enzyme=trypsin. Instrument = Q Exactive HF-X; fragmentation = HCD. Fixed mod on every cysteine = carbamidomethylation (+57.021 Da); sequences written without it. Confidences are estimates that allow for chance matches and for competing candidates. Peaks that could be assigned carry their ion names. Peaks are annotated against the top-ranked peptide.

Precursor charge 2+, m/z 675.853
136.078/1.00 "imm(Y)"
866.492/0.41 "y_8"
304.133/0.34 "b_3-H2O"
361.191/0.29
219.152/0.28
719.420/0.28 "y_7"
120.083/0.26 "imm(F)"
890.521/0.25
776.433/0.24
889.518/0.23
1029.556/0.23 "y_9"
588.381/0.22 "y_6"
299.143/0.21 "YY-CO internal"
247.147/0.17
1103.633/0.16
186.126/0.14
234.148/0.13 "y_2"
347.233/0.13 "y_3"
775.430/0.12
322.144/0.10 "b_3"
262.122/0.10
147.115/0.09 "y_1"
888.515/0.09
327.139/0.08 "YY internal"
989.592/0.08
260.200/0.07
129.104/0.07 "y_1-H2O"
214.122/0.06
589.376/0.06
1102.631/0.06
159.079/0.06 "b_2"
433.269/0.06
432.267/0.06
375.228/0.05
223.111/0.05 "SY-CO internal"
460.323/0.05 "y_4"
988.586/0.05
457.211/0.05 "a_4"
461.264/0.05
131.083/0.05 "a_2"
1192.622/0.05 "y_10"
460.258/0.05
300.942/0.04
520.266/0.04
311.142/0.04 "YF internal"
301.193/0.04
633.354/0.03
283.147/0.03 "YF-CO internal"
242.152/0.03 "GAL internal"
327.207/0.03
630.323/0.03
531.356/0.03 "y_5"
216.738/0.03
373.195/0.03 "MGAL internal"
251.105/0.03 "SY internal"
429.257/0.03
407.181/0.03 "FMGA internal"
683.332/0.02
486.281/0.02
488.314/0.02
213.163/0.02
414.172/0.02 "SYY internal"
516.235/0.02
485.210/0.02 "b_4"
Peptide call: ASYYFMGALLSK, probability 99%
Elemental formula: C64H95N13O17S
Theoretical neutral mass: 1349.6690 Da
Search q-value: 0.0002
Apparently also in the isolation window: VFNVLGETIDLK, 2+, precursor 674.39. Ions: b_2 247.15, y_2 260.20, b_3 361.19, y_3 375.23, b_4 460.26, y_4 488.31, y_7 775.43, y_8 888.52